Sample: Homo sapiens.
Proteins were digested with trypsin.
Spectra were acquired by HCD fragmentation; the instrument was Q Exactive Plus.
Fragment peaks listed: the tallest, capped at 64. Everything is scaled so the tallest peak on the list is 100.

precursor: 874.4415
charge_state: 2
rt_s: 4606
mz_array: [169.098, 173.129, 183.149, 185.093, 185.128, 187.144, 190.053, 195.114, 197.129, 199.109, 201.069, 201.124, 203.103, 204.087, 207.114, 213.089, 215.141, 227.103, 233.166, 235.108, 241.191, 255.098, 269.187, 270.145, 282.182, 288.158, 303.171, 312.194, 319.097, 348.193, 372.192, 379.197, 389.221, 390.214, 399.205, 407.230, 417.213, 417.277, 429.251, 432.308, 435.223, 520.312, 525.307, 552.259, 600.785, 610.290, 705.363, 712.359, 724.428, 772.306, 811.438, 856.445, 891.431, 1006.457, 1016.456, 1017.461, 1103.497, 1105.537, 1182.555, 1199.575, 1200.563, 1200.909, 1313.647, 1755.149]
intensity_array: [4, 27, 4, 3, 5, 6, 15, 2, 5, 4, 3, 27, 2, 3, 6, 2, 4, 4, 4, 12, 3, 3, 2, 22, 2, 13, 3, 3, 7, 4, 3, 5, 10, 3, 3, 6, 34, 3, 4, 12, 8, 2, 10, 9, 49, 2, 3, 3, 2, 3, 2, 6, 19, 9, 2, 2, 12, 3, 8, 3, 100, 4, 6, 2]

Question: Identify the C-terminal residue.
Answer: Arginine, i.e. R.

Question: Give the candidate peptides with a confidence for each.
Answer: SISFIPPDGEFELMR(+10.01), probability 90%

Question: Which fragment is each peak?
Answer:
| m/z | ion |
|---|---|
| 173.129 | a2 |
| 185.093 | internal PD-CO |
| 185.128 | y1 |
| 195.114 | internal PP |
| 201.124 | b2 |
| 207.114 | internal SF-CO |
| 213.089 | internal PD |
| 235.108 | internal SF |
| 270.145 | b3-H2O |
| 288.158 | b3 |
| 348.193 | internal ISF |
| 407.230 | a4 |
| 417.213 | b4-H2O |
| 429.251 | y3 |
| 435.223 | b4 |
| 552.259 | y9++ |
| 600.785 | y10++ |
| 705.363 | y5 |
| 891.431 | y7 |
| 1006.457 | y8 |
| 1103.497 | y9 |
| 1182.555 | y10-H2O |
| 1200.563 | y10 |
| 1313.647 | y11 |